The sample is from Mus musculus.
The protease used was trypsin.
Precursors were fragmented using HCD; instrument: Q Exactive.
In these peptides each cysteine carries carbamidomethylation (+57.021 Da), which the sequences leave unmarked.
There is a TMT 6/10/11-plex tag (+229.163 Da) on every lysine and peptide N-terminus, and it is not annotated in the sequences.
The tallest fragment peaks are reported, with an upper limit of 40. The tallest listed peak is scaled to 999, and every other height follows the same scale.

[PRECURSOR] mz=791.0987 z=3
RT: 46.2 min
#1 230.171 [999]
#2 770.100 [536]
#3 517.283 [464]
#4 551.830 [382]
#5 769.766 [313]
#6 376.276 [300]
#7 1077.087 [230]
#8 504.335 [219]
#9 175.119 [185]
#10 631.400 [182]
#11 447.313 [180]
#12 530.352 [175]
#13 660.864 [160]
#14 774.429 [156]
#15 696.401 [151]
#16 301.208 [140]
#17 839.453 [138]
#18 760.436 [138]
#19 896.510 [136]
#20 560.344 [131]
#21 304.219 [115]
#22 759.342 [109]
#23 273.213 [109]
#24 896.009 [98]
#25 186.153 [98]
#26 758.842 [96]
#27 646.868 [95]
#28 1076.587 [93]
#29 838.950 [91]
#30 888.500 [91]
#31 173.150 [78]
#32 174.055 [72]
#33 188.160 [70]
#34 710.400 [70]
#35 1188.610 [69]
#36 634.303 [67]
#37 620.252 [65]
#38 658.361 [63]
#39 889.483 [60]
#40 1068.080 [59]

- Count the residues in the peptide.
  14 residues in total.

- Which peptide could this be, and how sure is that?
  ATDLKDW[Dioxidation]VQETM[Oxidation]AK
Probability correct: 0.90
Alternatives: nothing close

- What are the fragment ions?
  {"y1": 376.276, "y2": 447.313, "b1": 301.208, "b3": 517.283, "b6++": 551.830, "b7++": 660.864, "b8++": 710.400, "b9++": 774.429, "b10++": 838.950, "y3-CH4SO": 530.352, "y4-CH4SO": 631.400, "y6-CH4SO": 888.500, "a1": 273.213, "prec-CH4SO+++": 769.766, "tag ion": 230.171, "prec-CH4SO+++ isotope": 770.100, "b10++ isotope": 839.453}

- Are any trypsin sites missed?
  1: after K5.

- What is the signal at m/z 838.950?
  At m/z 838.950: b10++, corresponding to the first 10 residues (ATDLKDWVQE), charge 2+.